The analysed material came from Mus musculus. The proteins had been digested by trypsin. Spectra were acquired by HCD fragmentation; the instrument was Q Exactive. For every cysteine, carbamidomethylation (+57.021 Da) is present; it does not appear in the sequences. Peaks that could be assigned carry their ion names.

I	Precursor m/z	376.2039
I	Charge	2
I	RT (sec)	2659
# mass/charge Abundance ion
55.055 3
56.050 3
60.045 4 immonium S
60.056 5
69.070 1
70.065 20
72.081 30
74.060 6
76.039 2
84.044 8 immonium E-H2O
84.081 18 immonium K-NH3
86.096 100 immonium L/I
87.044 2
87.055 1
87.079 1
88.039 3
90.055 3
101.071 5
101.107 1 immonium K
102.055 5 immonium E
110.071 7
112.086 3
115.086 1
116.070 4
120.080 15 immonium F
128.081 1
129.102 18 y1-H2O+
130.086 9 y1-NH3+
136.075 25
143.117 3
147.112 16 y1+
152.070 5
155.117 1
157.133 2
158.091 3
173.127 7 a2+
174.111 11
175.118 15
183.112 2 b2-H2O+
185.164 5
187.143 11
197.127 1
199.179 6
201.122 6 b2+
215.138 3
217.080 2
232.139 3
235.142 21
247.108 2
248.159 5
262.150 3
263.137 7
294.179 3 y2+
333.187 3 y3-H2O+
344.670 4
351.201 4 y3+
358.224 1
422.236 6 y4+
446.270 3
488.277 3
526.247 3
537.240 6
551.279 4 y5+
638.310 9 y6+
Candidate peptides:
1) LSEAGFK [99%]
Elemental formula: C34H54N8O11 | Calculated mass: 750.3912 Da | Precursor mass error: +2.7 ppm | Matched intensity: 48% | Cleavages seen: 6 of 6 | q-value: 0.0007 | Species: Mus musculus | Observed mass: 750.393 Da | Order not fixed by the main ion series: none